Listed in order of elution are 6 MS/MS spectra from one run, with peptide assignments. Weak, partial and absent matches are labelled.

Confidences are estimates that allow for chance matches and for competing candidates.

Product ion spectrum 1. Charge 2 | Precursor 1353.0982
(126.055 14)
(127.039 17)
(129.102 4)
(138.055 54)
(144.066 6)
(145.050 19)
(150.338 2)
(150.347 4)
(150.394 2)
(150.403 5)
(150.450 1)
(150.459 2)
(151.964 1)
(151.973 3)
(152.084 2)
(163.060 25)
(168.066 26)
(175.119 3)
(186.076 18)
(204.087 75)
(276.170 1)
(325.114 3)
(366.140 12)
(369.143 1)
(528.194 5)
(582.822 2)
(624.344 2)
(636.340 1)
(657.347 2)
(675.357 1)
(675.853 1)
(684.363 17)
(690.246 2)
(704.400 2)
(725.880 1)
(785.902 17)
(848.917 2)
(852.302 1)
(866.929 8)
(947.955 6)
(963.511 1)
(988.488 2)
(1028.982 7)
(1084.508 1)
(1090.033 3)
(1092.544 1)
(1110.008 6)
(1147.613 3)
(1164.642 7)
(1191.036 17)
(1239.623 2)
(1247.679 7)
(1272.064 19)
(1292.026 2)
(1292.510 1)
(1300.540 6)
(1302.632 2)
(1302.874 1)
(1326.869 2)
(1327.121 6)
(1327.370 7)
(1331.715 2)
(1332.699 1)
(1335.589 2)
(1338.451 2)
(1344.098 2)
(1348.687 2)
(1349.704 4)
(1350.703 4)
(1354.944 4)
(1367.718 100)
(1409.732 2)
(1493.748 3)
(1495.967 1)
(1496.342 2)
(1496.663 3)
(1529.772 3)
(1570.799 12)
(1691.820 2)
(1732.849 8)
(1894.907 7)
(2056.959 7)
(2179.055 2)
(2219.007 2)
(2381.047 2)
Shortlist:
#1 KFESLVNATR carrying about 1541 Da of N-glycan of unsettled composition (90%)
Peak labels: 138.055 [HexNAc fragment oxonium]; 144.066 [HexNAc fragment oxonium]; 168.066 [HexNAc-2H2O oxonium]; 175.119 [y1]; 186.076 [HexNAc-H2O oxonium]; 204.087 [HexNAc oxonium]; 276.170 [b2]; 366.140 [HexHexNAc oxonium]; 528.194 [Hex2HexNAc oxonium]; 582.822 [Y0(2+)]; 684.363 [Y1(2+)]; 704.400 [b6]; 785.902 [Y2(2+)]; 866.929 [Y3(2+)]; 947.955 [Y4(2+)]; 1028.982 [Y5(2+)]; 1164.642 [Y0]; 1367.718 [Y1]; 1570.799 [Y2]; 1732.849 [Y3]; 1894.907 [Y4]; 2056.959 [Y5]

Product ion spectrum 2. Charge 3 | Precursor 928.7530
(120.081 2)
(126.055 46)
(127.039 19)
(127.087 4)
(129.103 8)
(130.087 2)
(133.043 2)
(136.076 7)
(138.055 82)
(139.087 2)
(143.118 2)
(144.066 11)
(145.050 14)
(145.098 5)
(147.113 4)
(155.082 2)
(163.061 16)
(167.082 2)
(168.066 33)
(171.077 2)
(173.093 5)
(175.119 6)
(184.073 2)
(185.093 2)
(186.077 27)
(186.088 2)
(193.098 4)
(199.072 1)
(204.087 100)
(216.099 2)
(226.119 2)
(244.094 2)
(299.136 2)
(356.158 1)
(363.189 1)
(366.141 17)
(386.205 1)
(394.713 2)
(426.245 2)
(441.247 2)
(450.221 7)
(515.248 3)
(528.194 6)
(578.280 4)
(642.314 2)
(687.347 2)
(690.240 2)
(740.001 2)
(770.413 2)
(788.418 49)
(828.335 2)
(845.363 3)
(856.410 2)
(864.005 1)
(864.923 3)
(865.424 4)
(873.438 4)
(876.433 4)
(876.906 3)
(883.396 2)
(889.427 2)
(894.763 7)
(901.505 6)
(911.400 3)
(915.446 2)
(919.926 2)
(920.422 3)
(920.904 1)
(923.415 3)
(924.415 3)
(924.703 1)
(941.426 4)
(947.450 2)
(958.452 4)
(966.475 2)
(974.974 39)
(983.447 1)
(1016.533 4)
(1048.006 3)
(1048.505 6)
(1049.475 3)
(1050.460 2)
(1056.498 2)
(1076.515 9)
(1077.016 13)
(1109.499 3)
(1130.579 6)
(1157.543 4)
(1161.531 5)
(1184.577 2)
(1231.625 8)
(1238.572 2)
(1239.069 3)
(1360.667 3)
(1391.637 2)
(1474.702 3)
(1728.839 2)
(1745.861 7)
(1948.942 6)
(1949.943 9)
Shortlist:
#1 TAVN(+1038.38)ETNDIPLQSTDK (90%)
Molecular formula: C112H186N22O59
Peak labels: 129.103 [y1-H2O]; 130.087 [y1-NH3]; 138.055 [HexNAc fragment oxonium]; 144.066 [HexNAc fragment oxonium]; 145.098 [a2]; 147.113 [y1]; 155.082 [b2-H2O]; 168.066 [HexNAc-2H2O oxonium]; 173.093 [b2]; 186.077 [HexNAc-H2O oxonium]; 204.087 [HexNAc oxonium]; 216.099 [internal TN]; 244.094 [internal NE]; 363.189 [y3]; 366.141 [HexHexNAc oxonium]; 386.205 [b4]; 394.713 [y7(2+)]; 450.221 [y4]; 515.248 [b5]; 528.194 [Hex2HexNAc oxonium]; 578.280 [y5]; 642.314 [internal PLQSTD]; 770.413 [y7-H2O]; 788.418 [y7]; 828.335 [b8-NH3]; 845.363 [b8]; 873.438 [Y0(2+)]; 901.505 [y8]; 941.426 [b9-NH3]; 958.452 [b9]; 974.974 [Y1(2+)]; 1016.533 [y9]; 1048.006 [Y1+Fuc(2+)]; 1048.505 [Y1+Fuc(2+) 13C]; 1076.515 [Y2(2+)]; 1077.016 [Y2(2+) 13C]; 1130.579 [y10]; 1157.543 [Y3(2+)]; 1231.625 [y11]; 1238.572 [Y4(2+)]; 1239.069 [Y4(2+) 13C]; 1360.667 [y12]; 1474.702 [y13]; 1745.861 [Y0]; 1948.942 [Y1]; 1949.943 [Y1 13C]

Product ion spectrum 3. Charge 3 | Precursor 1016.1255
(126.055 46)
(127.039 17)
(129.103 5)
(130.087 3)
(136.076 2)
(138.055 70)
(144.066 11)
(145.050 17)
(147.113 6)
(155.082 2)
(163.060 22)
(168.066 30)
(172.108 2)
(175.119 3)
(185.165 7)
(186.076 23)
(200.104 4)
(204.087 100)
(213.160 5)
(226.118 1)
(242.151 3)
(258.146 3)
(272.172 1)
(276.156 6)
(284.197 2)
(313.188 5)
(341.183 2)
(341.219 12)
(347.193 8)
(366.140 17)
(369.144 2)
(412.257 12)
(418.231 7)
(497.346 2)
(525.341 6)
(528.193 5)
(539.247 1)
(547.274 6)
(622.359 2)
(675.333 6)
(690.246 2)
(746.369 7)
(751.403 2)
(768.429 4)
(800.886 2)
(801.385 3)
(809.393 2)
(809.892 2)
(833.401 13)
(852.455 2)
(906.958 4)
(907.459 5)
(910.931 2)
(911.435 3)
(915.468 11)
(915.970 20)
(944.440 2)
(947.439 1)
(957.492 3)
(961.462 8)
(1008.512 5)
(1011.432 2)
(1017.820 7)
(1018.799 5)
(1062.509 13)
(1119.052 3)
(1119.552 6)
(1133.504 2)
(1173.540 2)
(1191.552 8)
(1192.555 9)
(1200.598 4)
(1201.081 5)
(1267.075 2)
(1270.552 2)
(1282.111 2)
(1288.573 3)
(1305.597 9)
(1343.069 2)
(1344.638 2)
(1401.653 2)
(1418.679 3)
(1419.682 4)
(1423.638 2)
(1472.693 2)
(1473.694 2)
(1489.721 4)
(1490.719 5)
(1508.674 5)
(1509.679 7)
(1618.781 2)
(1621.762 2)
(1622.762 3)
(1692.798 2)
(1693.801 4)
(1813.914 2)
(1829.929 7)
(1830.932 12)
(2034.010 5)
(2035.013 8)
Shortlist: none found

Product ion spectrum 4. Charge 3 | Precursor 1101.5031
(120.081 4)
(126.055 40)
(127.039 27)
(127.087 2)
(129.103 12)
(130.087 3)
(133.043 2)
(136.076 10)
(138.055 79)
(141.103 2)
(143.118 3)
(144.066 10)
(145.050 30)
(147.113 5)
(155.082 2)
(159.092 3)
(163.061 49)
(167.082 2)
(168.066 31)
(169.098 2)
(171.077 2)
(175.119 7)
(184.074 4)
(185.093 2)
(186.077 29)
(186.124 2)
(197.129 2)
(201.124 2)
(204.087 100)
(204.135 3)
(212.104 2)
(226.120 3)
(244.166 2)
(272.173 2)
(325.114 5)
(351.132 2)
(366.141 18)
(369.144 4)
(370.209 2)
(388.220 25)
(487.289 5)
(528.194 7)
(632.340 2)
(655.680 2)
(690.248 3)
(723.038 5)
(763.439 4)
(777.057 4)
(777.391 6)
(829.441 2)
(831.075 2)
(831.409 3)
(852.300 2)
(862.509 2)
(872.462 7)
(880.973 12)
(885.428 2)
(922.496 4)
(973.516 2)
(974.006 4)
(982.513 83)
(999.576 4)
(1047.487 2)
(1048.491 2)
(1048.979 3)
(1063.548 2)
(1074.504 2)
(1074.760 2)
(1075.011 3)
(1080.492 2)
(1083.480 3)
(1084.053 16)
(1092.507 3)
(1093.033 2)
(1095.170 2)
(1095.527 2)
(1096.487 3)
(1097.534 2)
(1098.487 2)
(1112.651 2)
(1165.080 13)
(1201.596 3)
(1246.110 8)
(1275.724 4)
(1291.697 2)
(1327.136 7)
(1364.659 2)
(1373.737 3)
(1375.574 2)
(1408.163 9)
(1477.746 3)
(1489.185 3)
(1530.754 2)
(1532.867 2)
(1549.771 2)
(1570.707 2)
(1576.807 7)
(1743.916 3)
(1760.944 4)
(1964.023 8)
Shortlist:
#1 NNGSIYLHVYIVPSGK carrying about 1541 Da of N-glycan of unsettled composition, taking the precursor as the M+1 isotope peak (90%)
Peak labels: 129.103 [y1-H2O]; 130.087 [y1-NH3]; 136.076 [immonium Y]; 138.055 [HexNAc fragment oxonium]; 144.066 [HexNAc fragment oxonium]; 147.113 [y1]; 167.082 [internal PS-H2O]; 168.066 [HexNAc-2H2O oxonium]; 185.093 [internal PS]; 186.077 [HexNAc-H2O oxonium]; 186.124 [y2-H2O]; 197.129 [internal VP]; 201.124 [internal SI]; 204.087 [HexNAc oxonium]; 204.135 [y2]; 366.141 [HexHexNAc oxonium]; 370.209 [y4-H2O]; 388.220 [y4]; 487.289 [y5]; 528.194 [Hex2HexNAc oxonium]; 723.038 [Y2(3+)]; 763.439 [y7]; 777.057 [Y3(3+)]; 777.391 [Y3(3+) 13C]; 831.075 [Y4(3+)]; 831.409 [Y4(3+) 13C]; 862.509 [y8]; 880.973 [Y0(2+)]; 982.513 [Y1(2+)]; 999.576 [y9]; 1084.053 [Y2(2+)]; 1112.651 [y10]; 1165.080 [Y3(2+)]; 1246.110 [Y4(2+)]; 1275.724 [y11]; 1327.136 [Y5(2+)]; 1373.737 [b12]; 1532.867 [y14]; 1760.944 [Y0]; 1964.023 [Y1]

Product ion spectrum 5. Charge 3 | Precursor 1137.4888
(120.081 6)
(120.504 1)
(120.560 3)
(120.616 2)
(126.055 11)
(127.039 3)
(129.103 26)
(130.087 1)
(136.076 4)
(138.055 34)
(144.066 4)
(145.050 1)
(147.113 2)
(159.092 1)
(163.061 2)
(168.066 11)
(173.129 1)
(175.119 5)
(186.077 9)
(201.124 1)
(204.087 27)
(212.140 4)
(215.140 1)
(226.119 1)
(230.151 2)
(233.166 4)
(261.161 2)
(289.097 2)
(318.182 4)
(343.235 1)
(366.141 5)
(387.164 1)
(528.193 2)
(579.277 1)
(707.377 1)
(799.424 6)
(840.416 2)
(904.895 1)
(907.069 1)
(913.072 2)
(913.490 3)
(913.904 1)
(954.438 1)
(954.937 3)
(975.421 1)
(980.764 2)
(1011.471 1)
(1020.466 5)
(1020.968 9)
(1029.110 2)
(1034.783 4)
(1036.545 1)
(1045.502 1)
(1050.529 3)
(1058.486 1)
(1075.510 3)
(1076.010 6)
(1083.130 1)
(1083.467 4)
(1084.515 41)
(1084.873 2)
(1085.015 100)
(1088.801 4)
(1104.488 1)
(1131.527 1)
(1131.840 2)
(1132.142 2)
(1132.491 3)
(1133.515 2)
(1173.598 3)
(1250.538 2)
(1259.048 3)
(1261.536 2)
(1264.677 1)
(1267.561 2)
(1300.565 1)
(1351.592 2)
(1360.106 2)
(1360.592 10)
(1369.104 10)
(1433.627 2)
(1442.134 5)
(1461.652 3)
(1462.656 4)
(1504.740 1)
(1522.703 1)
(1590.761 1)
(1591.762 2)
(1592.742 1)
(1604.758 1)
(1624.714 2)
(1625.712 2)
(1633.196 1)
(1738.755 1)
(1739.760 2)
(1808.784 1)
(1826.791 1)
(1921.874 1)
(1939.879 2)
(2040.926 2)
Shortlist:
#1 QC(+57.02)FWC(+57.02)DSTN(+876.32)ATLHNPYLNHR (90%)
Molecular formula: C143H212N36O57S2
Peak labels: 120.081 [immonium F]; 136.076 [immonium Y]; 138.055 [HexNAc fragment oxonium]; 144.066 [HexNAc fragment oxonium]; 159.092 [immonium W]; 168.066 [HexNAc-2H2O oxonium]; 175.119 [y1]; 186.077 [HexNAc-H2O oxonium]; 204.087 [HexNAc oxonium]; 289.097 [b2]; 366.141 [HexHexNAc oxonium]; 528.193 [Hex2HexNAc oxonium]; 799.424 [y6]; 913.072 [Y1(3+)]; 980.764 [Y2(3+)]; 1034.783 [Y3(3+)]; 1050.529 [y8]; 1088.801 [Y4(3+)]; 1267.561 [Y0(2+)]; 1369.104 [Y1(2+)]; 1442.134 [Y1+Fuc(2+)]

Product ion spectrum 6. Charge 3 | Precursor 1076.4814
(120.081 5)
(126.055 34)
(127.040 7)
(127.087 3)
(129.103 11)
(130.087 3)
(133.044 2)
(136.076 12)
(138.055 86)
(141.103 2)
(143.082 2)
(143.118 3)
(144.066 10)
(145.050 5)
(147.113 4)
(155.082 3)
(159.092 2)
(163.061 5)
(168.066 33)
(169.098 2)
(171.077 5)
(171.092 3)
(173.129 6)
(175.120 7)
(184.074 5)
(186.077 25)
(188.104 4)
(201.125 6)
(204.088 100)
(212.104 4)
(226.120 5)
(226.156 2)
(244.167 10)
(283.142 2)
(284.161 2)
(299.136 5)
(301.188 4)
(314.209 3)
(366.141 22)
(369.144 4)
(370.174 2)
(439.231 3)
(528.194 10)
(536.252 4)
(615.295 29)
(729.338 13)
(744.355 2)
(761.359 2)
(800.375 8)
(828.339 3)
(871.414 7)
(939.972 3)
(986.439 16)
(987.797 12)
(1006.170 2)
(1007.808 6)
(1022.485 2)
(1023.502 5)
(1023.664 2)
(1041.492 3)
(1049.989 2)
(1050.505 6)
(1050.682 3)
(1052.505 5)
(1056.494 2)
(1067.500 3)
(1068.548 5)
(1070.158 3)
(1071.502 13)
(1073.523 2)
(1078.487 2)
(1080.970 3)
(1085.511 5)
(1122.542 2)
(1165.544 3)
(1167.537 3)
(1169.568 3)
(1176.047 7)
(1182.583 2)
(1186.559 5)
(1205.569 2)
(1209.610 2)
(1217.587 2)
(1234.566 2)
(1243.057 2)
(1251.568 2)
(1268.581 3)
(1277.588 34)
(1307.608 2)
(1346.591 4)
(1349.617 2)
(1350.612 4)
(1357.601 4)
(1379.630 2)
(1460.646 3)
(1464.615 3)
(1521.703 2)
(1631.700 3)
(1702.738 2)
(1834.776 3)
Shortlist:
#1 SILSTFAGNNC(+57.02)TVDAANPGC(+57.02)GPK, glycosylated (about 876 Da of glycan, composition uncertain) (90%)
Peak labels: 120.081 [immonium F]; 127.087 [internal PG-CO]; 129.103 [y1-H2O]; 130.087 [y1-NH3]; 133.044 [immonium C(cam)]; 138.055 [HexNAc fragment oxonium]; 143.082 [internal AA]; 144.066 [HexNAc fragment oxonium]; 147.113 [y1]; 155.082 [internal PG]; 168.066 [HexNAc-2H2O oxonium]; 173.129 [a2]; 186.077 [HexNAc-H2O oxonium]; 201.125 [b2]; 204.088 [HexNAc oxonium]; 212.104 [internal NP]; 226.156 [y2-H2O]; 244.167 [y2]; 283.142 [internal ANP]; 284.161 [y3-NH3]; 301.188 [y3]; 314.209 [b3]; 366.141 [HexHexNAc oxonium]; 528.194 [Hex2HexNAc oxonium]; 615.295 [y6]; 729.338 [y7]; 800.375 [y8]; 871.414 [y9]; 986.439 [y10]; 1067.500 [y11-H2O]; 1085.511 [y11]; 1165.544 [b11]; 1176.047 [Y0(2+)]; 1186.559 [y12]; 1277.588 [Y1(2+)]; 1346.591 [y13]; 1350.612 [Y1+Fuc(2+)]; 1460.646 [y14]; 1631.700 [y16]; 1702.738 [y17]

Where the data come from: Derived from Bombyx mori. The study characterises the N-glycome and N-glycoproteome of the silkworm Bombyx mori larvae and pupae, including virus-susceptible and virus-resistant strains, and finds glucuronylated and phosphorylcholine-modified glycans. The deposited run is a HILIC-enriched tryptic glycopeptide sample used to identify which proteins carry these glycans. Experimental condition: extract: HILIC glycopeptide enrichment, trypsin in-solution digest. Proteins were proteolysed with trypsin. Recorded with HCD fragmentation (instrument: Q Exactive HF).